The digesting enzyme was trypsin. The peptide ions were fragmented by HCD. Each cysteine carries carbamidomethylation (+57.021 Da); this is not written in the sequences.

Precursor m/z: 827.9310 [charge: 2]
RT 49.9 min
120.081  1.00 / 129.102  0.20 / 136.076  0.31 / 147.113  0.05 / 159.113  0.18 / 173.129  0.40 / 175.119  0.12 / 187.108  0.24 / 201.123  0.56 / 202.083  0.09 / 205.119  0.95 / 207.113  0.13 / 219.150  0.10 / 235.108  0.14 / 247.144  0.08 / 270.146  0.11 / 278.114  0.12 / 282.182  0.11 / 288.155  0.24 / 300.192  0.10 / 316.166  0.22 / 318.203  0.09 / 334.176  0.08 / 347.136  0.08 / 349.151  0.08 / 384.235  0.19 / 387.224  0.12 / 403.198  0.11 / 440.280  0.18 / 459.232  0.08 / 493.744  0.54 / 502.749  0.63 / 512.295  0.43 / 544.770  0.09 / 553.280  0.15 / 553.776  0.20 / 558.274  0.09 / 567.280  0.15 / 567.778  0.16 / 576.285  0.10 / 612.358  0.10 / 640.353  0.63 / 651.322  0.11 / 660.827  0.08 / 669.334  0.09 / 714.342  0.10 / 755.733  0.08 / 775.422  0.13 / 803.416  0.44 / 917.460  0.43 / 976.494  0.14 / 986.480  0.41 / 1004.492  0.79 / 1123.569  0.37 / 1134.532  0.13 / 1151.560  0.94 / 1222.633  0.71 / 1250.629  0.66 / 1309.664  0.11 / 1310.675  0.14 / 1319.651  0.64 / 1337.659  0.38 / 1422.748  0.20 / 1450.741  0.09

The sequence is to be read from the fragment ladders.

With m/z 827.9310 and charge 2+, the precursor has a neutral mass of 1653.847 Da.

In the b series, reading runs from the N-terminus and begins at a proton (1.007):
b(n) 384.235: +383.228 = a gap, not read here
b(n) 512.295: +128.060 = Q
b(n) 640.353: +128.058 = Q
b(n) 803.416: +163.063 = Y
b(n) 917.460: +114.044 = N
b(n) 1004.492: +87.032 = S
b(n) 1151.560: +147.068 = F
b(n) 1250.629: +99.069 = V
b(n) 1337.659: +87.030 = S
b(n) 1450.741: +113.082 = L/I
From the end of the b ladder to the whole peptide (MH+, less water): 186.10 = possibly S + V

These steps get as far as <gap 383.228>QQYNSFVSL<gap 186.10>, leaving the gaps open. Any L could be I.

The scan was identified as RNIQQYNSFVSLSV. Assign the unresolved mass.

RNI accounts for the 383.228 gap (calc. 383.228).
SV accounts for the 186.10 gap (calc. 186.100).
Whole peptide: calculated 1653.847 Da, measured 1653.847.

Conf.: high
Assigned peaks: 120.081 immonium F, 136.076 immonium Y, 173.129 int SL-CO, 187.108 y2-H2O, 201.123 int SL, 202.083 int NS, 205.119 y2, 207.113 int SF-CO, 219.150 int FV-CO, 235.108 int SF, 247.144 int FV, 270.146 int SLS-H2O, 278.114 int YN, 288.155 int SLS, 300.192 y3-H2O, 316.166 int SFV-H2O, 318.203 y3, 334.176 int SFV, 349.151 int NSF, 384.235 b3, 387.224 y4-H2O, 459.232 b7++, 493.744 b8-H2O++, 502.749 b8++, 512.295 b4, 567.280 b9-H2O++, 567.778 b9-H2O++ 13C, 576.285 b9++, 612.358 a5, 640.353 b5, 660.827 b11-NH3++, 669.334 b11++, 775.422 a6, 803.416 b6, 917.460 b7, 976.494 a8, 986.480 b8-H2O, 1004.492 b8, 1123.569 a9, 1134.532 b9-NH3, 1151.560 b9, 1222.633 a10, 1250.629 b10, 1309.664 a11, 1310.675 a11 13C, 1319.651 b11-H2O, 1337.659 b11, 1422.748 a12, 1450.741 b12